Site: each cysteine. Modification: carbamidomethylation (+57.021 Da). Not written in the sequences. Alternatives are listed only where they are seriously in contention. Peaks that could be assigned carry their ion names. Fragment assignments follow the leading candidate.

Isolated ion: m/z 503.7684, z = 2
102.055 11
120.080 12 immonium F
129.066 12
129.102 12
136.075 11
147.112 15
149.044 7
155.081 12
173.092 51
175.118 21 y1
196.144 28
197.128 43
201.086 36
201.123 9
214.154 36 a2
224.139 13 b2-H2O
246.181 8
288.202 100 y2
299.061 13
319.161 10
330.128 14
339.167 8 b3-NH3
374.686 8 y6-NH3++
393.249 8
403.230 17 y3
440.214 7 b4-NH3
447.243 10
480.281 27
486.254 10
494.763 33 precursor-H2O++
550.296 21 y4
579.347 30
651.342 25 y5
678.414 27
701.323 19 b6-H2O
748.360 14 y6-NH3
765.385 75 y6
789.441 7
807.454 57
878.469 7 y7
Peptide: QINTFDLR, 99%
Calculated mass: 1005.5243 Da; Matched intensity: 47%; Bonds covered: 7 of 7; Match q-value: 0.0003; Protein: Lysosome-associated membrane glycoprotein 2 (LAMP2, P13473); Species: Homo sapiens; Precursor neutral mass: 1005.522 Da

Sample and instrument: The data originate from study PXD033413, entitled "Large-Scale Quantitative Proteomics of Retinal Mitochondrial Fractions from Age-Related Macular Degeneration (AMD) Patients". Taxon: Homo sapiens. Sample conditions: material: retinal pigment epithelium, organelle-enriched fraction; clinical group: early AMD (Minnesota Grading System stage 2). The peptides come from proteins digested with trypsin. What were the spectra measured on? Orbitrap Fusion Lumos.